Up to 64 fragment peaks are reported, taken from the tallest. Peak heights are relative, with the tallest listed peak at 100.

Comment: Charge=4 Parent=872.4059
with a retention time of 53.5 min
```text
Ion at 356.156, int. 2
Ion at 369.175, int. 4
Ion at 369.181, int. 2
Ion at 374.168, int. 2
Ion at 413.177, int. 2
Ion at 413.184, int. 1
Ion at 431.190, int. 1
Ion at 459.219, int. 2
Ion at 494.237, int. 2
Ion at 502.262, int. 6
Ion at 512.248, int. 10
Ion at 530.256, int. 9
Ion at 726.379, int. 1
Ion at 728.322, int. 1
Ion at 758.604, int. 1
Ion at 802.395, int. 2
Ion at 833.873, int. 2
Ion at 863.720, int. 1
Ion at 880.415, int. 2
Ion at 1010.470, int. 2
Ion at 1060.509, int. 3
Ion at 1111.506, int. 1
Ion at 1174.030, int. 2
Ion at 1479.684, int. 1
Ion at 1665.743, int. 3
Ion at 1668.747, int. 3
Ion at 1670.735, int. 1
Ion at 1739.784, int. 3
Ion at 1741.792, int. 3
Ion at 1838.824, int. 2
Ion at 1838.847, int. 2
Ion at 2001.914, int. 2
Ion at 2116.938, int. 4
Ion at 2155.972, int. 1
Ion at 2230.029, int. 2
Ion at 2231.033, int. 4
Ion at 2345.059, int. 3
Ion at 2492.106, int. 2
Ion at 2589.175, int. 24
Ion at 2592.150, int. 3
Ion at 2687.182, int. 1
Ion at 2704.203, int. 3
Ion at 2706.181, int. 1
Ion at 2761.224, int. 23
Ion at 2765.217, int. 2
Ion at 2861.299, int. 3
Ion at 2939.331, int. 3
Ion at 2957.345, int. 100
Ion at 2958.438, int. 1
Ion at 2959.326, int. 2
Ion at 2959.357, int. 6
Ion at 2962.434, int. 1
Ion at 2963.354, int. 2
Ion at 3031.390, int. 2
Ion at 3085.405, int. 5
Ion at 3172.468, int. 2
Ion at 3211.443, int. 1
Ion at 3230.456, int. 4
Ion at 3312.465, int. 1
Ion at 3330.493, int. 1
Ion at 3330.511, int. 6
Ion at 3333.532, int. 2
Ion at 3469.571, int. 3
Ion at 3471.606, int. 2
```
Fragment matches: 802.395 (y7), 1668.747 (y14), 1739.784 (y15 +A), 1838.847 (y16 +V), 2001.914 (y17 +Y), 2116.938 (y18 +D), 2230.029 (y19 +I), 2345.059 (y20 +D), 2492.106 (y21 +F), 2589.175 (y22 +P), 2704.203 (y23 +D), 2761.224 (y24 +G), 2957.345 (y26 +PV), 3085.405 (y28 +GA), 3330.511 (y31 +TGS), 1665.743 (y31(2+)), 459.219 (b6), 530.256 (b7 +A), 726.379 (b9 +PV), 3312.465 (b32), 2687.182 (y23-NH3), 2939.331 (y26-H2O), 3211.443 (y30-H2O), 512.248 (b7-H2O), 880.415 (b11-H2O), 502.262 (a7), 369.175 (internal PVGD), 2231.033 (y19+i)
Rank 1: GVTGSGAPVGDPFDIDYVAHEMGHQFGANHTFR
Estimated probability: 0.99
Mods: none
Elemental formula: C154H220N44O48S
Monoisotopic mass: 3485.5847 Da
Mass error: +2.8 ppm
Bond coverage: 17 of 32
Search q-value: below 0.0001
Protein match: T9SS C-terminal target domain-containing protein (D1632_16740, A0A3M7L8S5)
Species: Chryseobacterium nematophagum
Precursor neutral mass: 3485.594 Da
Order taken from the database: G1-V2, T3-S5, P8-V9, H20-F26, G27-F32

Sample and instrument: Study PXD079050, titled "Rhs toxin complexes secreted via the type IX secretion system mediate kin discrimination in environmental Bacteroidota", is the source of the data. Organism: Chryseobacterium nematophagum. The sample: material: culture supernatant (secreted proteins); genotype: wild type; time: overnight culture; extract: TCA precipitation. Digestion enzyme: trypsin. MS used: timsTOF HT.